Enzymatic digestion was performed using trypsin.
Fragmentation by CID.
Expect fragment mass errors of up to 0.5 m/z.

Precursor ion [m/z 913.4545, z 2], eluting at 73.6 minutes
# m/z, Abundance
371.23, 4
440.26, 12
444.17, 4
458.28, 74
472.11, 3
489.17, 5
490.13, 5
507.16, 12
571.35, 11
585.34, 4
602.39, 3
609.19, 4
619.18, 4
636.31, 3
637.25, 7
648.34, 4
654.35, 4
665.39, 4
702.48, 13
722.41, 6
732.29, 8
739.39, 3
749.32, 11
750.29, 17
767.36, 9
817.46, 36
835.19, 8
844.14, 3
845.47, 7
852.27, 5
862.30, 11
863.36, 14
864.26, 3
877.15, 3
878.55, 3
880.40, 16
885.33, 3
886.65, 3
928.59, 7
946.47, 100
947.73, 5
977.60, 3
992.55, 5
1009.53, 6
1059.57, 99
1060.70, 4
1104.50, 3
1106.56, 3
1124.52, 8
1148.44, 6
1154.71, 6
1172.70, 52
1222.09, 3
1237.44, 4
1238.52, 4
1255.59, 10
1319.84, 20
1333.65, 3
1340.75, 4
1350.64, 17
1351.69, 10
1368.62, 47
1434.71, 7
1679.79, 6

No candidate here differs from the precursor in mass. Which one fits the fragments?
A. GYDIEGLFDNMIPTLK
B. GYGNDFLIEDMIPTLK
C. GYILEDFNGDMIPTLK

Answer B: GYGNDFLIEDMIPTLK. In terms of matched b and y ions, the counts are 8 for A, 19 for B and 10 for C.

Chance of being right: 99%
Annotation: y4-H2O at 440.26, y4 at 458.28, b5-H2O at 489.17, b5-NH3 at 490.13, b5 at 507.16, y5 at 571.35, b6-H2O at 636.31, b6-NH3 at 637.25, b6 at 654.35, y6 at 702.48, a7 at 739.39, b7-H2O at 749.32, b7-NH3 at 750.29, b7 at 767.36, y7 at 817.46, b8-H2O at 862.30, b8-NH3 at 863.36, b8-NH3 isotope at 864.26, b8 at 880.40, y8-H2O at 928.59, y8 at 946.47, b9-NH3 at 992.55, b9 at 1009.53, y9 at 1059.57, y9 isotope at 1060.70, b10-H2O at 1106.56, b10 at 1124.52, y10-H2O at 1154.71, y10 at 1172.70, b11-H2O at 1237.44, b11-NH3 at 1238.52, b11 at 1255.59, y11 at 1319.84, b12-H2O at 1350.64, b12-H2O isotope at 1351.69, b12 at 1368.62, y12 at 1434.71, b15 at 1679.79